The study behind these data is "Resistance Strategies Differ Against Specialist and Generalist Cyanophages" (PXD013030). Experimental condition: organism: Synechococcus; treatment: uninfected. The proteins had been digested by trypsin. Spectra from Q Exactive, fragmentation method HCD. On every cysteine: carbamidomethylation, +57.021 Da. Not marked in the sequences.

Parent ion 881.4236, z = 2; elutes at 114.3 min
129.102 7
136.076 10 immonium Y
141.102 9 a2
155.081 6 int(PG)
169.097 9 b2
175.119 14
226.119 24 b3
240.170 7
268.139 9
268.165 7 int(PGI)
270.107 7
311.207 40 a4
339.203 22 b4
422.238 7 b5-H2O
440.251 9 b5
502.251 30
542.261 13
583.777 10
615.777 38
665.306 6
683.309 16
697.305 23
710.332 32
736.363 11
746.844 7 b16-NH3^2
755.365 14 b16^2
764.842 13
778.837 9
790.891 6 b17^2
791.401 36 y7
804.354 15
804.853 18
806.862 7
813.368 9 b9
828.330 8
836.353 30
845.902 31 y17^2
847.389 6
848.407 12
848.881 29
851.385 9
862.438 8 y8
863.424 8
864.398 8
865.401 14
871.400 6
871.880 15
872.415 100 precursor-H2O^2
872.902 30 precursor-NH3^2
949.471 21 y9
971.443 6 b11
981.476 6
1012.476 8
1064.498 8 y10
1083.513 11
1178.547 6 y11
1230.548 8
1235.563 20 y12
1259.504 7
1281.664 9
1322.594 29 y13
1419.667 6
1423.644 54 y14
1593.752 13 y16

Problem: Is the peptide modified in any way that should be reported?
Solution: Modifications to report: none.

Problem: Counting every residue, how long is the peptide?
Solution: The peptide is 18 residues long.

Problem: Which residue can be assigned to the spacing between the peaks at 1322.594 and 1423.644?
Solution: The observed gap, 101.050, agrees with the residue mass of threonine (T), 101.048.

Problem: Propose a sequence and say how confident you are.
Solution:
- APGITSGNDSAPLRGDAY (confident)

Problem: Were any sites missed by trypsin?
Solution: Yes, 1: after R14.

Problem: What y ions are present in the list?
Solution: y7, y8, y9, y10, y11, y12, y13, y14, y16 and y17.